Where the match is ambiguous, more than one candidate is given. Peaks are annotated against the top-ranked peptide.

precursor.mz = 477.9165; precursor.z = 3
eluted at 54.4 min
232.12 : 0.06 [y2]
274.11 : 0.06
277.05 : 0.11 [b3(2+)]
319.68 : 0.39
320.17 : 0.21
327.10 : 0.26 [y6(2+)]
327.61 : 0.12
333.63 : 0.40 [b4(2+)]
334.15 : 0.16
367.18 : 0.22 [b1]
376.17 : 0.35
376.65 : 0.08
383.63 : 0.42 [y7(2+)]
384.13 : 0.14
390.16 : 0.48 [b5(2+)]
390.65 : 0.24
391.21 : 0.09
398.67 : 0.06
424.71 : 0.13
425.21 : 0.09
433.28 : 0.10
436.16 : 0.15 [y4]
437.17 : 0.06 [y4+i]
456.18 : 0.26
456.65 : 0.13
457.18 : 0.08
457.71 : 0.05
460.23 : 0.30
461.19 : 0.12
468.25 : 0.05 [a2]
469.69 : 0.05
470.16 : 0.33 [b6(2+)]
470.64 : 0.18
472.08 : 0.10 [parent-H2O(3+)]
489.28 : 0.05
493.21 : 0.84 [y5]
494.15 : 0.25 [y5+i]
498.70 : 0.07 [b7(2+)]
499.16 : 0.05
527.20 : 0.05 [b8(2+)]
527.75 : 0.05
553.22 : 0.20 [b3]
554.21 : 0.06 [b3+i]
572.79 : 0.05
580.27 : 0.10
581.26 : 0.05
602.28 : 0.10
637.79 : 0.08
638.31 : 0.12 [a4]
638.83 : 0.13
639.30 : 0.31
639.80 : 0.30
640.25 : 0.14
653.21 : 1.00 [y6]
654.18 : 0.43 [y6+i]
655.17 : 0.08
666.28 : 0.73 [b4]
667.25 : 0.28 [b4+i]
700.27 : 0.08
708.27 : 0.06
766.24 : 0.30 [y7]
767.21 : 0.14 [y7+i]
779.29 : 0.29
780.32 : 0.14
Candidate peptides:
  (tmt)-HEGILC(cam)GGFGR | 99%
Mods: a TMT 6/10/11-plex tag on the N-terminus and carbamidomethylation on C6
Chemical formula: C59[13C]4H99N18[15N]O17S
Precursor error: -1.0 ppm
Explained intensity: 57%

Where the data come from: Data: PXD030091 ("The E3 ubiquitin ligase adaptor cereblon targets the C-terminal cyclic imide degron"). The study covers Homo sapiens and Bos taurus. Experimental condition: strain: MM.1S; material: cells. Proteins were digested with trypsin. Recorded with CID fragmentation (instrument: Orbitrap Fusion Lumos). Low-resolution MS/MS; allow 0.5 m/z on fragment masses.